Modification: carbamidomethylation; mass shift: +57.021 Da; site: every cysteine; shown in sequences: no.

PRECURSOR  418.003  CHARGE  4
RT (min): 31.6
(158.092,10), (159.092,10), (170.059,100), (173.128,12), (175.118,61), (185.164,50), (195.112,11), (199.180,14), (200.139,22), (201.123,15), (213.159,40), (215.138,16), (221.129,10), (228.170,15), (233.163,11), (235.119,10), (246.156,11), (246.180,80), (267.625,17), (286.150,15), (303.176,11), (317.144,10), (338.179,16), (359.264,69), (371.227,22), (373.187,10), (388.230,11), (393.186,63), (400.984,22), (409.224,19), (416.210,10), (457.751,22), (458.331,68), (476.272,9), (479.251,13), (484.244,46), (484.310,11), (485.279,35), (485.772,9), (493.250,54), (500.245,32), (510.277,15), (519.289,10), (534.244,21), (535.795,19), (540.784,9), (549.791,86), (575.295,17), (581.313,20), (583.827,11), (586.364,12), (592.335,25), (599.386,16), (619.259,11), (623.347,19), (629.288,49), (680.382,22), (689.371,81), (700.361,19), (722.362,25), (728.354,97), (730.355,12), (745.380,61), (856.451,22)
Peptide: REVDEVKELIVIVK, high, 99%
Calculated mass: 1667.9822 Da | Matched intensity: 39% | Bond coverage: 10 of 13 | Precursor neutral mass: 1667.983 Da
Identified fragments: y2-18 228.170, y2 246.180, b2 286.150, y3 359.264, int(KEL) 371.227, y4 458.331, b8-18^2+ 484.244, int(KELI) 484.310, b8^2+ 493.250, b4 500.245, b9-18^2+ 540.784, b9^2+ 549.791, b5 629.288, a6 700.361, b6 728.354, b7 856.451

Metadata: The sample originates from Nicotiana benthamiana. Sample conditions: material: leaf; treatment: AZD-8055 (TOR inhibitor); dose: 10 µM. Digestion: trypsin. Tandem mass spectra were obtained on Q Exactive by means of HCD fragmentation.